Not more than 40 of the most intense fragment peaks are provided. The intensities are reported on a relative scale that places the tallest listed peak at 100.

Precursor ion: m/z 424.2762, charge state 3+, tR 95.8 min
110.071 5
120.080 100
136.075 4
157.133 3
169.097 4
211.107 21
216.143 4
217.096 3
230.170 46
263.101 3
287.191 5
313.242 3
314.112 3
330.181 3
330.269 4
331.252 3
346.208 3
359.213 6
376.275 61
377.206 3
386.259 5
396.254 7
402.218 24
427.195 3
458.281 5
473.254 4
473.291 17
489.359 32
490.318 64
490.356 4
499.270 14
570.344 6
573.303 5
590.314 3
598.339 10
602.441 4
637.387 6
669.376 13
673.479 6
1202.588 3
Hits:
- (+229.16)-GDPVAILK(+229.16) - almost certain
Cleavages seen: 7 of 7
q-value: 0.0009
Order taken from the database: none
What each peak is:
110.071 5 n/a
120.080 100 n/a
136.075 4 n/a
157.133 3 n/a
169.097 4 n/a
211.107 21 n/a
216.143 4 n/a
217.096 3 n/a
230.170 46 intact tag
263.101 3 n/a
287.191 5 b1
313.242 3 n/a
314.112 3 n/a
330.181 3 n/a
330.269 4 n/a
331.252 3 n/a
346.208 3 n/a
359.213 6 n/a
376.275 61 y1
377.206 3 n/a
386.259 5 n/a
396.254 7 n/a
402.218 24 b2
427.195 3 n/a
458.281 5 n/a
473.254 4 n/a
473.291 17 n/a
489.359 32 y2
490.318 64 n/a
490.356 4 n/a
499.270 14 b3
570.344 6 a4
573.303 5 n/a
590.314 3 n/a
598.339 10 b4
602.441 4 y3
637.387 6 n/a
669.376 13 b5
673.479 6 y4
1202.588 3 n/a

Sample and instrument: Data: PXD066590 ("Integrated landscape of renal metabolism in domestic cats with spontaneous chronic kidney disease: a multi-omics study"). The sample was prepared from Felis catus. Sample conditions: material: kidney cortex. Protease used: trypsin. Note that the instrument was Orbitrap Fusion Lumos.